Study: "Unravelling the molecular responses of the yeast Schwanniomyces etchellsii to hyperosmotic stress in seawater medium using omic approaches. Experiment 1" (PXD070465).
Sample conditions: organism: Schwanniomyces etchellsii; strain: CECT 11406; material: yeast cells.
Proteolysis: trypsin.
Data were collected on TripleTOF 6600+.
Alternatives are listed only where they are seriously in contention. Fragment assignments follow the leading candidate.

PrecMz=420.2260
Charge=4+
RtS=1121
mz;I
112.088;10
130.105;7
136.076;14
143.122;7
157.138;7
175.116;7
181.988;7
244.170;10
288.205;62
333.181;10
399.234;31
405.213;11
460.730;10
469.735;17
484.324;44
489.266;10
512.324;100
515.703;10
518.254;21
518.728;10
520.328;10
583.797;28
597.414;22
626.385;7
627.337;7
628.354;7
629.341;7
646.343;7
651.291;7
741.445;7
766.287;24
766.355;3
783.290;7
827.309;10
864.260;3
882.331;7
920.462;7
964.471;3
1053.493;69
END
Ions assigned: b4 512.324, y8 1053.493, y2 288.205, a4 484.324, b3 399.234, y9²⁺ 583.797, y4 518.254, y7²⁺ 469.735, Imm-Y 136.076, y6²⁺ 405.213, Imm-R-NH3 112.088, y7-H2O²⁺ 460.730, y8-NH3²⁺ 518.728, y1 175.116, y5 646.343, y7-H2O 920.462
Candidates, best first:
1. IREILDEYKDDLR	near certain
PTMs: none
Chemical formula: C73H120N20O25
Matched intensity: 69%
Backbone bonds with an ion: 9 of 12
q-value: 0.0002
Residues the ladder does not order: I1-E3